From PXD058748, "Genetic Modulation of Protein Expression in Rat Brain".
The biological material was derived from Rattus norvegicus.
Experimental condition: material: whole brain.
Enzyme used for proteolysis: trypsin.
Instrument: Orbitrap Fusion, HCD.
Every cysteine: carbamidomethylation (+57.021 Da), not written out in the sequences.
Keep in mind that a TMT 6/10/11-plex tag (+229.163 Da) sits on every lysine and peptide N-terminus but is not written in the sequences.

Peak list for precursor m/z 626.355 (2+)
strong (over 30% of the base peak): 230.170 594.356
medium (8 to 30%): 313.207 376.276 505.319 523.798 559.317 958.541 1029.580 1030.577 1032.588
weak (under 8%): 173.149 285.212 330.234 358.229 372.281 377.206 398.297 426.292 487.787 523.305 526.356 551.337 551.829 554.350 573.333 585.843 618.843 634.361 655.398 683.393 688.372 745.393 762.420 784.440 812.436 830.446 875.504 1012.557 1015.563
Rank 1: M(ox)GALEEK
Certainty: 0.90
Elemental formula: C48[13C]8H96N10[15N]2O17S
Matched intensity: 52%
Backbone bonds with an ion: 4 of 6
Precursor neutral mass: 1250.695 Da
Explained peaks: intact tag = 230.170, y1 = 376.276, b1 = 377.206, y2 = 505.319, b4-CH4SO = 554.350, p-CH4SO²⁺ = 594.356, y3 = 634.361, b5-CH4SO = 683.393, b6-CH4SO = 812.436, y6 = 875.504